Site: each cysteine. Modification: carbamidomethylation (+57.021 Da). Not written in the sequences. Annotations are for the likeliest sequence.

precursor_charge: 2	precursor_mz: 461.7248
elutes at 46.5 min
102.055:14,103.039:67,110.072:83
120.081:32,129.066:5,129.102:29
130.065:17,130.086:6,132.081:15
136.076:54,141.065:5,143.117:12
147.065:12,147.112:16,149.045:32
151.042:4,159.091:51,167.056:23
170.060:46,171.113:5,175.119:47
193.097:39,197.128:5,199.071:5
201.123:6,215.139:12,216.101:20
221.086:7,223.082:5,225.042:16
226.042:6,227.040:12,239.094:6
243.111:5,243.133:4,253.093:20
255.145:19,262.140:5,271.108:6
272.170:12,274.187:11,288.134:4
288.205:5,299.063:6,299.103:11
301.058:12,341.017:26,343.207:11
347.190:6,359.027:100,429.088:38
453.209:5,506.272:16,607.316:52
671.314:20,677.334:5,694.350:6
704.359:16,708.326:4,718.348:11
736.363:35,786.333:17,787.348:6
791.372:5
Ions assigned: {"y1 +R": 175.119, "y2 +P": 272.170, "y3 +A": 343.207, "y4 +Y": 506.272, "y5 +T": 607.316, "y6 +E": 736.363, "y2-NH3": 255.145, "y6-H2O": 718.348, "a2": 288.134, "parent-NH3^2+": 453.209, "E immonium": 102.055, "Y immonium": 136.076, "W immonium": 159.091}
Peptide candidates: {"WETYAPR": "99%"}
Monoisotopic mass: 921.4345 Da
Bond coverage: 6 of 6
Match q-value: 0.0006
Observed mass: 921.435 Da

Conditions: The peptides result from digestion with trypsin. Peptides were fragmented with HCD and the spectra were recorded on Q Exactive HF.